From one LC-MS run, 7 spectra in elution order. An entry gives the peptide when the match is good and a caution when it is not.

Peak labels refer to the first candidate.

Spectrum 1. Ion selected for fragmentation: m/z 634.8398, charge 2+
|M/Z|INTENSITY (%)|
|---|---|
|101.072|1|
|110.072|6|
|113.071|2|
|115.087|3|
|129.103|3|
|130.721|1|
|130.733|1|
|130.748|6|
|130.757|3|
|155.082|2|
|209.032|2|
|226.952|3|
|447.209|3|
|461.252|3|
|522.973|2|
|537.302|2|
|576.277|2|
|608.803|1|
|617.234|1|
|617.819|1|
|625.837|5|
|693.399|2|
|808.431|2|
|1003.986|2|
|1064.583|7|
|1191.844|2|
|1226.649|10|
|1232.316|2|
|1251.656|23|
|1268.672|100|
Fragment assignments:
y3	461.252
y4	576.277
b4	537.302
b5	693.399
b6	808.431
b8	1064.583
parent-H2O^2	625.837
parent	1268.672
imm(Q)	101.072
imm(H)	110.072
Rank 1: RSHRRDQKW
Certainty: 90%

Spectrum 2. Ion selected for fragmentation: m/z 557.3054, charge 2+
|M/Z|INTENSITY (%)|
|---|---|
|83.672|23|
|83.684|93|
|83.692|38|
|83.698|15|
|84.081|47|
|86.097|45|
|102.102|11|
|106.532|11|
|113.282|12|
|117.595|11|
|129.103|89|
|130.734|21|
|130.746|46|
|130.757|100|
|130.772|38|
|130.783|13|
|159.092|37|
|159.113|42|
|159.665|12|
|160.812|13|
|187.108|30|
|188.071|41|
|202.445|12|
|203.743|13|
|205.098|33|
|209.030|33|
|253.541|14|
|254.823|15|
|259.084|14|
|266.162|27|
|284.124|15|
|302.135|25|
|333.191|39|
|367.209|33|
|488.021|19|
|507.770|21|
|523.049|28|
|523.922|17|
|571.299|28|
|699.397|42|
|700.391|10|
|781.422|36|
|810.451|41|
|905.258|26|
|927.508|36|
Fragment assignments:
y1	205.098
y2	333.191
y4	571.299
y5	699.397
y7	927.508
y8^2	507.770
b2	187.108
b3	302.135
b7	781.422
b3-H2O	284.124
a2	159.113
internal KTH	367.209
imm(K-NH3)	84.081
imm(L/I)	86.097
imm(W)	159.092
Rank 1: VSDIKTHKW
Certainty: 99%

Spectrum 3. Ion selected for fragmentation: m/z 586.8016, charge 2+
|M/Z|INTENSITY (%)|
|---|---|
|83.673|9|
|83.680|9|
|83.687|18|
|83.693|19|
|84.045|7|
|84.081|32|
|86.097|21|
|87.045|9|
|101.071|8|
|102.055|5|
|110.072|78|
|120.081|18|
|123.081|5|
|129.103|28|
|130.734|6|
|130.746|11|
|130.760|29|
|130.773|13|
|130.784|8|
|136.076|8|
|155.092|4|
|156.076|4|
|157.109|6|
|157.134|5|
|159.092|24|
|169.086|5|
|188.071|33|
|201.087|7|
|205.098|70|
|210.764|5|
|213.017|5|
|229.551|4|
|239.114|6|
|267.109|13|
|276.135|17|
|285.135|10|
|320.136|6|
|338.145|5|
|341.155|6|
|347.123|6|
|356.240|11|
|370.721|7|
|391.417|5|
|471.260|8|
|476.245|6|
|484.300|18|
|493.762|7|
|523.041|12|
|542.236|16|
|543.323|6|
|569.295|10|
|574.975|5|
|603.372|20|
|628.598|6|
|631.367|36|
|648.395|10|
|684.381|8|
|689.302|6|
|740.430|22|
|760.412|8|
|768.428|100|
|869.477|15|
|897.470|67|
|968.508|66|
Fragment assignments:
y1	205.098
y2	276.135
y4	542.236
y5	689.302
b3	356.240
b4	484.300
b5	631.367
b6	768.428
b7	897.470
b8	968.508
b8-NH3^2	476.245
a5	603.372
a6	740.430
a7	869.477
internal EA	201.087
internal HE-CO	239.114
internal HE	267.109
internal FH	285.135
internal HEA-H2O	320.136
internal HEA	338.145
imm(E-H2O)	84.045
imm(K-NH3)	84.081
imm(Q)	101.071
imm(E)	102.055
imm(H)	110.072
imm(F)	120.081
imm(W)	159.092
Rank 1: RAKQFHEAW
Certainty: 99%

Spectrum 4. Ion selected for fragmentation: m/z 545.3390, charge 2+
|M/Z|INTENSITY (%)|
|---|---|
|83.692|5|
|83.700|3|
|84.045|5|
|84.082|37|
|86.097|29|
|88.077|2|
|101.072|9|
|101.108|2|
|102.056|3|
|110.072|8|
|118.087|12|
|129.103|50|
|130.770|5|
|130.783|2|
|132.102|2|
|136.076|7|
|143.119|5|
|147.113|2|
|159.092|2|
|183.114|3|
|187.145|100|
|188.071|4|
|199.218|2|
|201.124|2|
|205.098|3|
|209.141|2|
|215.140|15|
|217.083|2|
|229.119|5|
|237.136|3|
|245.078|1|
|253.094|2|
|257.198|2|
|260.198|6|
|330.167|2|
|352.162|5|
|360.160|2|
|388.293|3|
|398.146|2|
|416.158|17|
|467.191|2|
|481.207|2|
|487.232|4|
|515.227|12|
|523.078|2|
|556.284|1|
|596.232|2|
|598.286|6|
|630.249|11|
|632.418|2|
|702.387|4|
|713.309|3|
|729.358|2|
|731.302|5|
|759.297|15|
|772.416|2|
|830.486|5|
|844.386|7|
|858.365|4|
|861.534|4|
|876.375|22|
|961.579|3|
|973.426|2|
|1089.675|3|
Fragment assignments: none
Rank 1: no confident match

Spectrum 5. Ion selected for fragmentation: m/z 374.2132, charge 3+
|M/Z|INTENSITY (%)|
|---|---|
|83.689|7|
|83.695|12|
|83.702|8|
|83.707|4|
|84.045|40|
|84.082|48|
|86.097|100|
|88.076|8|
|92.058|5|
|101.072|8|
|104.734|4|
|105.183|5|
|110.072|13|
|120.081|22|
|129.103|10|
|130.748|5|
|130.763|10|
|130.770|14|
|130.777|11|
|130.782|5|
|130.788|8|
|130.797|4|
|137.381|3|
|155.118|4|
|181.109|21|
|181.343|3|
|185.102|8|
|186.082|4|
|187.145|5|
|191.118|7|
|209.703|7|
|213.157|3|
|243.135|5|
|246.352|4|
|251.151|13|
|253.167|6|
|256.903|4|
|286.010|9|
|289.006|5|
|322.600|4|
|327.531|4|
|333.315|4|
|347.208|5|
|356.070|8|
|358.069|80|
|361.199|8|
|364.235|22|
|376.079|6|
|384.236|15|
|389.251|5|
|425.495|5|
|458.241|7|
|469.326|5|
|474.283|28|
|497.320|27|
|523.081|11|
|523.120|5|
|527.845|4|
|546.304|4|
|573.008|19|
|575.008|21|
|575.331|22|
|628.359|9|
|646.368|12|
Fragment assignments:
y2	361.199
y3	474.283
y4	575.331
y5	646.368
b3	347.208
b5	546.304
y5-H2O	628.359
b4-NH3	458.241
imm(Q-NH3)	84.045
imm(K-NH3)	84.082
imm(L/I)	86.097
imm(Q)	101.072
imm(F)	120.081
Rank 1: KAFQATLRW
Certainty: 99%

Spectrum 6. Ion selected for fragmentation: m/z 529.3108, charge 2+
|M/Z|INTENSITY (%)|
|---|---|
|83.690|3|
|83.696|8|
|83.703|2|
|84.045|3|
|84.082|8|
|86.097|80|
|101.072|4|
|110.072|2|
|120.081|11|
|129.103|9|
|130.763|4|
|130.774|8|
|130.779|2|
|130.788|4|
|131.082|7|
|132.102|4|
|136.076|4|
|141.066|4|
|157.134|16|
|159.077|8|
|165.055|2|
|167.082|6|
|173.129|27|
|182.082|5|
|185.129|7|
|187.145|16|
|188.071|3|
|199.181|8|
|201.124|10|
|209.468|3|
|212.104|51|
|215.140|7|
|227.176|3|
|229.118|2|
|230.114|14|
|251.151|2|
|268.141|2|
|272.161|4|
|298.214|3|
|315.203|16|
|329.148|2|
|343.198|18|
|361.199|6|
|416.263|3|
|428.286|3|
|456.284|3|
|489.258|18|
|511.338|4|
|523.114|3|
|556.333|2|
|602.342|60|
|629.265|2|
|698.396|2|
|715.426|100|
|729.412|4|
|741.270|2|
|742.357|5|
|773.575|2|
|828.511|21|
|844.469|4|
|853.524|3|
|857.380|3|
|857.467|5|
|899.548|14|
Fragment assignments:
y2	361.199
y3	489.258
y4	602.342
y5	715.426
y6	828.511
y7	899.548
b2	159.077
b3	230.114
b4	343.198
b5	456.284
b8	853.524
y5-NH3	698.396
b2-H2O	141.066
b3-H2O	212.104
a2	131.082
a4	315.203
a5	428.286
internal AI-CO	157.134
internal AI	185.129
internal II-CO	199.181
internal II	227.176
internal SAI	272.161
internal AII	298.214
internal IIQR	511.338
imm(Q-NH3)	84.045
imm(L/I)	86.097
imm(Q)	101.072
Rank 1: ASAIIIQRW
Certainty: 99%

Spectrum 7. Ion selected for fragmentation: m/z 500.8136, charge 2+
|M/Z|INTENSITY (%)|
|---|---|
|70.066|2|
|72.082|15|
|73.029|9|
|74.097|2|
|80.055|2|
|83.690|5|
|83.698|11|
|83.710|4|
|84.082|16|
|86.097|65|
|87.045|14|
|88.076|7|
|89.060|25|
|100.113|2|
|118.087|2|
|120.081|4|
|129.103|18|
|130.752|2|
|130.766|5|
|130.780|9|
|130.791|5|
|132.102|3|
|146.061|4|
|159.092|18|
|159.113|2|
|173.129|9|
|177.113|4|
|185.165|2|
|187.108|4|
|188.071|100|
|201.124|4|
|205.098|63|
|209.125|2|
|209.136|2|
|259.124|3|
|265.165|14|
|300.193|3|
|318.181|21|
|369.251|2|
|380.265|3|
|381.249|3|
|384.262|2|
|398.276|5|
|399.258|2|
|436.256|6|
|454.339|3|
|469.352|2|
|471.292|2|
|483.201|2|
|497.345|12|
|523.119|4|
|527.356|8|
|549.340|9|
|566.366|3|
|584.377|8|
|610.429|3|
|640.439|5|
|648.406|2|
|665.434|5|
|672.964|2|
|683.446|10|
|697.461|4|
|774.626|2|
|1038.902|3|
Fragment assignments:
y1	205.098
y2	318.181
b4	398.276
b5	497.345
b6	584.377
b7	683.446
b4-H2O	380.265
b4-NH3	381.249
b6-H2O	566.366
b7-H2O	665.434
a2	129.103
a5	469.352
internal VS-CO	159.113
internal VS	187.108
internal LVS	300.193
internal LVSV	399.258
imm(V)	72.082
imm(K-NH3)	84.082
imm(L/I)	86.097
imm(W)	159.092
Rank 1: GVKLVSVLW
Certainty: 99%

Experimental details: The sample originates from Homo sapiens. Sample details: material: leukemic blasts; clinical group: acute myeloid leukemia; extract: MHC class I peptides. These peptides were analyzed without prior protease digestion. Source instrument: Q Exactive HF.